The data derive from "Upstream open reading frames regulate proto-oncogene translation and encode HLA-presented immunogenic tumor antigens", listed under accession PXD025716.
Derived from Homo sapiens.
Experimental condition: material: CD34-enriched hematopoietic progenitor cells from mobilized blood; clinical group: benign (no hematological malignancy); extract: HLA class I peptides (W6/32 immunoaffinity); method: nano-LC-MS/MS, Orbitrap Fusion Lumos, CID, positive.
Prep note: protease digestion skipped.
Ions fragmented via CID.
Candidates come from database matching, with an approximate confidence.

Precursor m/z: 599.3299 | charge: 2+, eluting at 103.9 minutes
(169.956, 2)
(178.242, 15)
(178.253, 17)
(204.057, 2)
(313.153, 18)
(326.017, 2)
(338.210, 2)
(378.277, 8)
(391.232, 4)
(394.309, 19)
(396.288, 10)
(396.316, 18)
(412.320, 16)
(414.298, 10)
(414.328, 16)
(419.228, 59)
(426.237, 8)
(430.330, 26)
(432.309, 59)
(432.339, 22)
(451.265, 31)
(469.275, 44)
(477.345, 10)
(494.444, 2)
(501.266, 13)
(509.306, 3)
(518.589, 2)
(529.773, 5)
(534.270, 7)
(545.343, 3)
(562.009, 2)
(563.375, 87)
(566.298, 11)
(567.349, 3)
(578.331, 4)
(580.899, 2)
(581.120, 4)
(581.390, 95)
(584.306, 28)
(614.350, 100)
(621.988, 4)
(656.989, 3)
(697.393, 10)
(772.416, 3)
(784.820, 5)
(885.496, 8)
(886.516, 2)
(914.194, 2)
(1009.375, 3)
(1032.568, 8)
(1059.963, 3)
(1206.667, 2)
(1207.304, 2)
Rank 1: ATSQLIGTIFF
Match probability: 99%
Modifications: none; Formula: C57H88N12O16; Theoretical neutral mass: 1196.6441 Da; Cleavages seen: 5 of 10; Protein match: Solute carrier family 23 member 2 (SLC23A2, Q9UGH3); Protein positions: 136-146; Taxon: Homo sapiens; Precursor neutral mass: 1196.645 Da
Marked peaks:
ion	m/z
y2	313.15
GTIF internal	419.23
y3	426.24
b5	501.27
y5-H2O	566.30
y5	584.31
b6	614.35
y6	697.39
b8	772.42
b9	885.50
b10	1032.57